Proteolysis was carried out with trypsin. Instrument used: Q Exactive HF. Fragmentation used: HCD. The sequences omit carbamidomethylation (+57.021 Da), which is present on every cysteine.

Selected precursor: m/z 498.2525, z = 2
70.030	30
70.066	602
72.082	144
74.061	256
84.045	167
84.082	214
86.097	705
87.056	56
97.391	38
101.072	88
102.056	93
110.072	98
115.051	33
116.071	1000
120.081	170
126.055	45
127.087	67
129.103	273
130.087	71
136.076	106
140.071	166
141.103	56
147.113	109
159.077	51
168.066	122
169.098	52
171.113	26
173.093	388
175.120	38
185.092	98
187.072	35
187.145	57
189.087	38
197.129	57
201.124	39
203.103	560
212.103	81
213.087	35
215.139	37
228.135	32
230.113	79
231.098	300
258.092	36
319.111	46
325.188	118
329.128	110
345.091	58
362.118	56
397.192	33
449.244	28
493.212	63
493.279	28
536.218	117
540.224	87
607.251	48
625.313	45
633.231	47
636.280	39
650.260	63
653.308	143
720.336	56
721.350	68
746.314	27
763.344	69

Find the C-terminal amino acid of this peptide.
P = proline.

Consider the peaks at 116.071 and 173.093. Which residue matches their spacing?
The observed gap, 57.022, agrees with the residue mass of glycine (G), 57.021.

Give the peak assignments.
116.071,y1 +P
173.093,y2 +G
230.113,y3 +G
258.092,b2 +CP
329.128,b3 +A
540.224,b5 +PN
653.308,b6 +L
212.103,y3-H2O
325.188,y4-H2O
636.280,b6-NH3
625.313,a6
228.135,internal LGG
493.279,internal PAPNL
70.066,imm P
86.097,imm L/I
87.056,imm N

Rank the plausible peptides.
  CPAPNLLGGP (0.99)

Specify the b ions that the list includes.
b2, b3, b5 and b6.

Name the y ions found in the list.
y1, y2 and y3.

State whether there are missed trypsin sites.
Count: 0.